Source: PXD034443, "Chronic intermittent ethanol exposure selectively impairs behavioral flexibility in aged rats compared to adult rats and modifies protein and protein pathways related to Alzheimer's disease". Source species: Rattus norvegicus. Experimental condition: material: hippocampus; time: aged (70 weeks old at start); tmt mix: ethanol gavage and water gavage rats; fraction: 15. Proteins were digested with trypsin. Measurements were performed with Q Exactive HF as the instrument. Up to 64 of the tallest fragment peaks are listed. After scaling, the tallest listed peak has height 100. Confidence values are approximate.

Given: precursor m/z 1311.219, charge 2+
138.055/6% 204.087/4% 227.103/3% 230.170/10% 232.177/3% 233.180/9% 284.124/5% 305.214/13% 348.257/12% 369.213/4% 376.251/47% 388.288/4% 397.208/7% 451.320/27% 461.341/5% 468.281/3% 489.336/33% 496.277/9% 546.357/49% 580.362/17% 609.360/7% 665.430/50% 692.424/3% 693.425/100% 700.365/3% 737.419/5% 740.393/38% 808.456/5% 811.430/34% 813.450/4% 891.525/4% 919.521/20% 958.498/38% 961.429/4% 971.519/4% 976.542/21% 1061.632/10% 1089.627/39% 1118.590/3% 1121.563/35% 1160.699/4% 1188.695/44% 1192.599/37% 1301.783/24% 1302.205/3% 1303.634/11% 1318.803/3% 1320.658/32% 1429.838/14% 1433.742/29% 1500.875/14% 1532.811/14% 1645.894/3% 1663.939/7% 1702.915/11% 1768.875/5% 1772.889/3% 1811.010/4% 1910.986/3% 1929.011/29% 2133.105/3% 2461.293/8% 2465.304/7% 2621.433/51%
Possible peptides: {"[TMTpro]-ALGFPEGLVIQAYFAC[Carbamidomethyl]EK[TMTpro]": "99%"}
Elemental formula: C110[13C]14H191N23[15N]4O32S
Calculated mass: 2620.4220 Da
Intensity explained: 91%
Bond coverage: 16 of 17
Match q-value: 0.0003
Protein: UV excision repair protein RAD23 homolog B (Rad23b, Q4KMA2)
Protein positions: 381-398
Species: Rattus norvegicus
Order taken from the database: P5-E6
Annotated peaks:
  451.320 y1
  580.362 y2
  740.393 y3
  811.430 y4
  958.498 y5
  1121.563 y6
  1192.599 y7
  1320.658 y8
  1433.742 y9
  1532.811 y10
  1645.894 y11
  1702.915 y12
  1929.011 y14
  2133.105 y16
  376.251 b1
  489.336 b2
  546.357 b3
  693.425 b4
  919.521 b6
  976.542 b7
  1089.627 b8
  1188.695 b9
  1301.783 b10
  1429.838 b11
  1500.875 b12
  1663.939 b13
  1811.010 b14
  1303.634 y8-NH3
  1910.986 y14-H2O
  348.257 a1
  461.341 a2
  665.430 a4
  891.525 a6
  1061.632 a8
  1160.699 a9
  1302.205 precursor-H2O++
  2621.433 precursor
  227.103 int PE
  284.124 int PEG
  397.208 int PEGL
  496.277 int PEGLV
  609.360 int PEGLVI
  305.214 tag ion